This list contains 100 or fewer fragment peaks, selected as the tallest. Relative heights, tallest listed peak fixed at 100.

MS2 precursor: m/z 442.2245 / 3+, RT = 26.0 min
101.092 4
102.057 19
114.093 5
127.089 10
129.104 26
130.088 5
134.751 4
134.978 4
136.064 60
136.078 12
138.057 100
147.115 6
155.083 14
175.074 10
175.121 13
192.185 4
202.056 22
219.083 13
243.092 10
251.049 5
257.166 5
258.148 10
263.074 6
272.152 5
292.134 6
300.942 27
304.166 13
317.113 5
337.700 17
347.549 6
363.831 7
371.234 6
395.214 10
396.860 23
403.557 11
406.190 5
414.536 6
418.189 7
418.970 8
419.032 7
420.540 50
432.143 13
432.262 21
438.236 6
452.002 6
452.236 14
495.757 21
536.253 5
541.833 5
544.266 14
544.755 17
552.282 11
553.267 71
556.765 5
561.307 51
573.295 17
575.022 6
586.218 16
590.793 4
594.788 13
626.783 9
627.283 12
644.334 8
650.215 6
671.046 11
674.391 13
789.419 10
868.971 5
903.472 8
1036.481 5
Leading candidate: KELSDAENYQK
Match confidence: fairly high
Other possibilities: none
Mods: none; Molecular formula: C56H89N15O22; Intensity explained: 13%; Bonds covered: 7 of 10; Source protein: Single-stranded-DNA-specific exonuclease RecJ (recJ, A0AAW8R8G5); Protein positions: 736-746; Observed mass: 1323.652 Da; Order taken from the database: K1-E2, S4-D5, Y9-Q10
Labelled peaks: 147.115: y1 | 438.236: y3 | 552.282: y4 | 258.148: b2 | 371.234: b3 | 573.295: b5 | 644.334: b6 | 129.104: y1-18 | 130.088: y1-17 | 257.166: y2-18 | 102.057: imm(E) | 136.078: imm(Y)
Likely also present: AM(ox)DSNDIEKER, charge 3, m/z 441.87; its peaks: 175.121: y1 | 219.083: b2 | 304.166: y2 | 432.262: y3 | 561.307: y4 | 650.215: b6 | 674.391: y5 | 789.419: y6

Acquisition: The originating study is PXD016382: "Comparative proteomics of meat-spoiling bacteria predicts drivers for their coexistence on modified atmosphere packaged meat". Experimental condition: material: bacterial cells; medium: meat simulation medium; time: exponential growth phase. Peptides were produced with trypsin as the protease. These are HCD spectra acquired on Q Exactive HF-X.